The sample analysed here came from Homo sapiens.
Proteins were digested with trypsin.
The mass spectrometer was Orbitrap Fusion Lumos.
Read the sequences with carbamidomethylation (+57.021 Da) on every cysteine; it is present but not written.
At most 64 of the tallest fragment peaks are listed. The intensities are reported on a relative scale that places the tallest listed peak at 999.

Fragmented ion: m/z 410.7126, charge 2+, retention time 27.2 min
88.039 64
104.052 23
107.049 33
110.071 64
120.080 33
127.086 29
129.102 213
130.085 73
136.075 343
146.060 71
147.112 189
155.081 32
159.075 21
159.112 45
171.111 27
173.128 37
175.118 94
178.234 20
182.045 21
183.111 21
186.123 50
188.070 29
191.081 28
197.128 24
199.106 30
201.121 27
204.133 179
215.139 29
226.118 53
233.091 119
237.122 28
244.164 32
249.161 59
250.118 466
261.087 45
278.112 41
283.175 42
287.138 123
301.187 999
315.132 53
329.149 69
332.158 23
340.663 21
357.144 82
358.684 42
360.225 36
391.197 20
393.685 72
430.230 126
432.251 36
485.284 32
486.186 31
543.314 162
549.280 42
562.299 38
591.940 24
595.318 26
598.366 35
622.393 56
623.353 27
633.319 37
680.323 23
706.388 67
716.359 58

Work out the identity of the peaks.
127.086 -> internal PG-CO, 129.102 -> y1-H2O, 130.085 -> y1-NH3, 136.075 -> Y immonium, 147.112 -> y1, 155.081 -> internal PG, 186.123 -> y2-H2O, 204.133 -> y2, 250.118 -> a2, 261.087 -> b2-NH3, 278.112 -> b2, 283.175 -> y3-H2O, 301.187 -> y3, 391.197 -> b3, 430.230 -> y4, 543.314 -> y5, 706.388 -> y6

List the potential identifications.
NYLEPGK
Est. probability: 99%
Competing matches: nothing close

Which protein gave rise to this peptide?
Sarcoplasmic/endoplasmic reticulum calcium ATPase 2 (ATP2A2, P16615), residues 989 to 995.